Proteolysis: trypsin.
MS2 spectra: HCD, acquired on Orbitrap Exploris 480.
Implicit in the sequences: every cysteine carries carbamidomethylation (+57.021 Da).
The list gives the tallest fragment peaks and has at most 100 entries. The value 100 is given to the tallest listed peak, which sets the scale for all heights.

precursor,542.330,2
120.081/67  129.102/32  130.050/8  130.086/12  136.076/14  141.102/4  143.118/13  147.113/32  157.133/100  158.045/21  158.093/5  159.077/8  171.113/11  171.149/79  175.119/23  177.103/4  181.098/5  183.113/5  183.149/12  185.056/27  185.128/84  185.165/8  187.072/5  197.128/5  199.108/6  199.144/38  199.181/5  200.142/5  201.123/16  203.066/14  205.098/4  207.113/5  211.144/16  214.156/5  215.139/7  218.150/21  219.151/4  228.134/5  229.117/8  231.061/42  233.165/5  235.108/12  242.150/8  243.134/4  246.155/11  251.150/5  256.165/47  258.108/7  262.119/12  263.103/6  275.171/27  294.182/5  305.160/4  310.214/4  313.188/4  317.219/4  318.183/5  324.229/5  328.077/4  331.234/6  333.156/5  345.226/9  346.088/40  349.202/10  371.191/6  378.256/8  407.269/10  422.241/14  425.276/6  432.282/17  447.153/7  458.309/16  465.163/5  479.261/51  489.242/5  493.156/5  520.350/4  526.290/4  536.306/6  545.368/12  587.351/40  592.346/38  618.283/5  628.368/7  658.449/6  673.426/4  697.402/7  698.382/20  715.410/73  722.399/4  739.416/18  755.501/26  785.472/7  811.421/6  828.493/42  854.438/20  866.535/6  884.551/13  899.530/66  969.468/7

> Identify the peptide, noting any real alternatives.
ALALQELVAR
Match probability: 99%

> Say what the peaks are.
175.119 is y1, 246.155 is y2, 345.226 is y3, 458.309 is y4, 587.351 is y5, 294.182 is y5 2+, 715.410 is y6, 828.493 is y7, 899.530 is y8, 185.128 is b2, 256.165 is b3, 158.093 is y1-NH3, 697.402 is y6-H2O, 698.382 is y6-NH3, 349.202 is y6-H2O 2+, 157.133 is a2, 313.188 is int. ALQ, 371.191 is int. LQE
Looks chimeric with: VVEPLITLAK/2 at m/z 541.84, with 147.113 is y1, 199.144 is b2, 218.150 is y2, 331.234 is y3, 432.282 is y4, 545.368 is y5, 658.449 is y6, 755.501 is y7, 884.551 is y8